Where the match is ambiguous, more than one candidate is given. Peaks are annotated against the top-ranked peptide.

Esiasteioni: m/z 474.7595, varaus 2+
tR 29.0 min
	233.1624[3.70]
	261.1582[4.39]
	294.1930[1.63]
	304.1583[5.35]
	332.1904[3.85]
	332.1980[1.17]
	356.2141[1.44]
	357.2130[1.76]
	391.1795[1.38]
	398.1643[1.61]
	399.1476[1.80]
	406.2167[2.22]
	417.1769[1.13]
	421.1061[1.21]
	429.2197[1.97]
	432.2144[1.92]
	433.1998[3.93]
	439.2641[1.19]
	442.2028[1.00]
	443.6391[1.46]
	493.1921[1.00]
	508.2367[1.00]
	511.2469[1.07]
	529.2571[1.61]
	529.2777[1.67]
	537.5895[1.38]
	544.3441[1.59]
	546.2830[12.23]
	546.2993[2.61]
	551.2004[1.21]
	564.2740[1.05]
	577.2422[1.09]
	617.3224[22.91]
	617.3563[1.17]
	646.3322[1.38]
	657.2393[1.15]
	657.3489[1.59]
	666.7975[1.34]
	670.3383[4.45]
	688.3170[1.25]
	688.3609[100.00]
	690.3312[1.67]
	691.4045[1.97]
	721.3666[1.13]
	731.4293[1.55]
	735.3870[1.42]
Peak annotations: 304.1583: y2, 433.1998: y3, 546.2830: y4, 617.3224: y5, 688.3609: y6, 261.1582: b2, 332.1980: b3, 529.2571: y4-NH3, 670.3383: y6-H2O, 233.1624: a2
Candidates, best first:
  FIAALEER (very high, 99%)
PTMs: none
Formula: C43H69N11O13
Monoisotopic mass: 947.5076 Da
Matched intensity: 74%
Cleavages seen: 5 of 7
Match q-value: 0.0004
Observed mass: 947.504 Da
Residues whose order the peaks leave open: F1-I2, E7-R8

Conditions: Organism: Caulobacter vibrioides NA1000. Experimental condition: strain: NA1000; medium: PYE. The sample was digested using trypsin. What were the spectra measured on? timsTOF Pro.